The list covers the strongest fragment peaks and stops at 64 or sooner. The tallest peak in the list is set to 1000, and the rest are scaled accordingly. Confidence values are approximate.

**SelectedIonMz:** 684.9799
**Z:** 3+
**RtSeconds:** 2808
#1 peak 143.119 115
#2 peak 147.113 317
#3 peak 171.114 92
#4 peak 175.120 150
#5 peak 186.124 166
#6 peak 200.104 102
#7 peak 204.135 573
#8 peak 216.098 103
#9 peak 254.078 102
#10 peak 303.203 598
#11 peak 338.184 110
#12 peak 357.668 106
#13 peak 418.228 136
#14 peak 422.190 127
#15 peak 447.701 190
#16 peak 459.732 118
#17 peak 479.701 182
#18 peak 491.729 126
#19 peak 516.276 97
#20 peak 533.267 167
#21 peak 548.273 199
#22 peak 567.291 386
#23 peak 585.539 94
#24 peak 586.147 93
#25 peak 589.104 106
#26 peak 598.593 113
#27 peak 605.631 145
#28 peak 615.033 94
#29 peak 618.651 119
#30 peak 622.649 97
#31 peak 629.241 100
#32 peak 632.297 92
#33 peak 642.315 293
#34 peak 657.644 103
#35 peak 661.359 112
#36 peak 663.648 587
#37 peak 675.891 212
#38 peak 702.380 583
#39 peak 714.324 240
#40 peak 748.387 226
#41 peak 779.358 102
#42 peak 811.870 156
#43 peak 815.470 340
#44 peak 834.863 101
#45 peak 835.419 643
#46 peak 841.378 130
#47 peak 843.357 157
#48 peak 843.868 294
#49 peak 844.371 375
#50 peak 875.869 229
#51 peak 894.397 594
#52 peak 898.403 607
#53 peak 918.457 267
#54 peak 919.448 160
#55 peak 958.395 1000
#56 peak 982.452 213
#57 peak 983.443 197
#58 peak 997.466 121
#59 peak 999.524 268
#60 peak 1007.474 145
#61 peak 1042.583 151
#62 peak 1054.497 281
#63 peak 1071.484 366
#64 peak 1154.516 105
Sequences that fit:
1. [-17.0265]-QLRADM[+15.9949]EDLM[+15.9949]SSKDDVGK - near certain
Modified residues: cyclisation to pyroglutamate on the N-terminus, oxidation on M6 and oxidation on M10; Intensity explained: 53%; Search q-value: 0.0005; Neutral mass: 2051.918 Da; Order not shown by the fragments: Q1-D5, K13-D14
Peak assignments:
y1+	147.113
y2-H2O+	186.124
y2+	204.135
y3+	303.203
b6++	357.668
y4+	418.228
b7++	422.190
y9-CH4SO++	459.732
b8++	479.701
y9++	491.729
y10-CH4SO++	516.276
y10++	548.273
b5+	567.291
y6+	661.359
p-CH4SO+++	663.648
b6+	714.324
y7+	748.387
y8+	835.419
b15++	875.869
b8-CH4SO+	894.397
y9-CH4SO+	918.457
b8+	958.395
y9+	982.452
b9+	1071.484
b10-CH4SO+	1154.516

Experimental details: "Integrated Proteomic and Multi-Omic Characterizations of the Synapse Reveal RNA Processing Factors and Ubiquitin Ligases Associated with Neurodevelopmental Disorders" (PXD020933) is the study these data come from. Species listed for the study: Homo sapiens and Mus musculus. Experimental condition: material: cortex; genotype: wild type; treatment: immunoprecipitation with anti-CUL3; time: adult; extract: immunoprecipitate. Proteins were proteolysed with trypsin. Acquisition details: instrument Q Exactive, fragmentation HCD.